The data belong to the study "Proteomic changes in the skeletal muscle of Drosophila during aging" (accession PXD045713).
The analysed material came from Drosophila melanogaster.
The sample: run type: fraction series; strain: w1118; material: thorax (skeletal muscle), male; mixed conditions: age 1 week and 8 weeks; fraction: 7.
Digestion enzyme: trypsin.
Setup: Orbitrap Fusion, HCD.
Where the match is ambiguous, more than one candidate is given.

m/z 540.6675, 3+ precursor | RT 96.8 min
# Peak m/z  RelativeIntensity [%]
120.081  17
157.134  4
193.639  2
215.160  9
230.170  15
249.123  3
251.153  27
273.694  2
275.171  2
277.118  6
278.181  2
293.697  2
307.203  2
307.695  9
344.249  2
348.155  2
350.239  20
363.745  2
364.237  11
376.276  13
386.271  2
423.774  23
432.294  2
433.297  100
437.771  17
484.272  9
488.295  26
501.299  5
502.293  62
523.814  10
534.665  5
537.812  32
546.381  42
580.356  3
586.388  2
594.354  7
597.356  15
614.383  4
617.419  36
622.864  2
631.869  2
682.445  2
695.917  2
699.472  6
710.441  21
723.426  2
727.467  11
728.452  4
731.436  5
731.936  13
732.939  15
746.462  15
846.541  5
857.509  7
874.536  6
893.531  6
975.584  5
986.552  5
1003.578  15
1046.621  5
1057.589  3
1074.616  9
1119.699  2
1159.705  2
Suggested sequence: [+229.1629]-RDLLFEALGK[+229.1629] (prob. 99%)
Elemental formula: C69[13C]8H128N16[15N]2O19; Calculated mass: 1618.9812 Da; Mass error: -0.3 ppm; Matched intensity: 79%; Bond coverage: 9 of 9; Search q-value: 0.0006; Species: Drosophila melanogaster; Residues whose order the peaks leave open: none
Fragment assignments:
- imm. F, 120.081
- b1(2+), 193.639
- whole tag, 230.170
- int FE-CO, 249.123
- b2(2+), 251.153
- y3(2+), 273.694
- int FE, 277.118
- b3(2+), 307.695
- int FEA, 348.155
- b4(2+), 364.237
- y1, 376.276
- b1, 386.271
- y2, 433.297
- b5(2+), 437.771
- b2-NH3, 484.272
- b2, 501.299
- b6(2+), 502.293
- precursor-H2O(3+), 534.665
- b7(2+), 537.812
- y3, 546.381
- a3, 586.388
- b8(2+), 594.354
- b3-NH3, 597.356
- b3, 614.383
- y4, 617.419
- b9(2+), 622.864
- a4, 699.472
- b4-NH3, 710.441
- b4, 727.467
- y5-H2O, 728.452
- y5, 746.462
- a5, 846.541
- b5-NH3, 857.509
- b5, 874.536
- y6, 893.531
- a6, 975.584
- b6-NH3, 986.552
- b6, 1003.578
- a7, 1046.621
- b7-NH3, 1057.589
- b7, 1074.616
- y8, 1119.699